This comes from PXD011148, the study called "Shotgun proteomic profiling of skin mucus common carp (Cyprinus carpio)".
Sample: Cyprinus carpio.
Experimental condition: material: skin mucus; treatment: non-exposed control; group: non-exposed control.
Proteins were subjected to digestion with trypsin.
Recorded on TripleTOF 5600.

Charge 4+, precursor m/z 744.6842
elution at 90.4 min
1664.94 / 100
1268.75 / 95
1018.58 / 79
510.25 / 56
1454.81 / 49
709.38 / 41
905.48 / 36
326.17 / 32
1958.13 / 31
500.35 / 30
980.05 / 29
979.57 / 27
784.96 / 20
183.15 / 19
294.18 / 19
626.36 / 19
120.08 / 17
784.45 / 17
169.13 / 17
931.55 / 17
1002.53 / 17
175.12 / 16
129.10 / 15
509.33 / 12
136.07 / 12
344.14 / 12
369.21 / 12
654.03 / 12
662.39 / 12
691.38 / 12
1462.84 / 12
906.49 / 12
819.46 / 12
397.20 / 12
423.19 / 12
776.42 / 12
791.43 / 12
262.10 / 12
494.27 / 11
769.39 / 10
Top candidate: AKPSPIDPVIPPVPLGEPPVGFRDVLLR
Estimated probability: 90%
Modified residues: none | Monoisotopic mass: 2974.7008 Da | Mass error: +2.3 ppm | Bond coverage: 8 of 27 | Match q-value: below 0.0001 | Observed mass: 2974.708 Da | Order taken from the database: A1-D7, P8-I10, P11-V13, G16-E17, P18-D24, V25-L27
Fragment ions: 1664.94 -> y15; 1268.75 -> y11; 1018.58 -> b10; 510.25 -> int PSPID; 1454.81 -> y13; 709.38 -> b7; 326.17 -> int PID; 1958.13 -> y18; 500.35 -> y4; 979.57 -> y18++; 294.18 -> int PPV; 626.36 -> y11-NH3++; 120.08 -> imm. F; 784.45 -> y14++; 175.12 -> y1; 691.38 -> b7-H2O